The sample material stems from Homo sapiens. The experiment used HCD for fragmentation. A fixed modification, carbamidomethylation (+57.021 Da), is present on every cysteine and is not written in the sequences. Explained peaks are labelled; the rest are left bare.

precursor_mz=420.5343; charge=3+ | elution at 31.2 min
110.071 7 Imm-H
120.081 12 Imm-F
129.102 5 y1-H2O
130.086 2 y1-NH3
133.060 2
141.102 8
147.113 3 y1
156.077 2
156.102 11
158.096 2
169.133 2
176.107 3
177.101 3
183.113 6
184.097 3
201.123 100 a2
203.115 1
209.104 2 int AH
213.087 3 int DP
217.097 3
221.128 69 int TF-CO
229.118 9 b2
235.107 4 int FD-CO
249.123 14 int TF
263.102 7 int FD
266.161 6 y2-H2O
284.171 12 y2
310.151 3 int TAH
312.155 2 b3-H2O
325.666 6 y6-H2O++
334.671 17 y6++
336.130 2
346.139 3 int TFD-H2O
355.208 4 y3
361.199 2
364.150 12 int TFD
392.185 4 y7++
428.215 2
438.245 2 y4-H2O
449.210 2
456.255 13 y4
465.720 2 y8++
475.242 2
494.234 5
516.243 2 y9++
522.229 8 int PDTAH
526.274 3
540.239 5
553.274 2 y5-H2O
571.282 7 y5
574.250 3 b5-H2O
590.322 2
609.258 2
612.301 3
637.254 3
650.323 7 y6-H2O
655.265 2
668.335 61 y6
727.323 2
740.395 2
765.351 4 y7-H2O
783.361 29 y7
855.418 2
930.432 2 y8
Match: DITFDPDTAHK, probability 99%
Monoisotopic mass: 1258.5830 Da
Mass error: -1.5 ppm
Explained intensity: 84%
Cleavages seen: 9 of 10
Measured neutral mass: 1258.581 Da
Order not fixed by the main ion series: D1-I2
Probable second peptide in the scan: KLQSHLLTEPVKDHNWR [z=5] - y2 361.20, y3 475.24, y4 612.30, y5 727.32, y6 855.42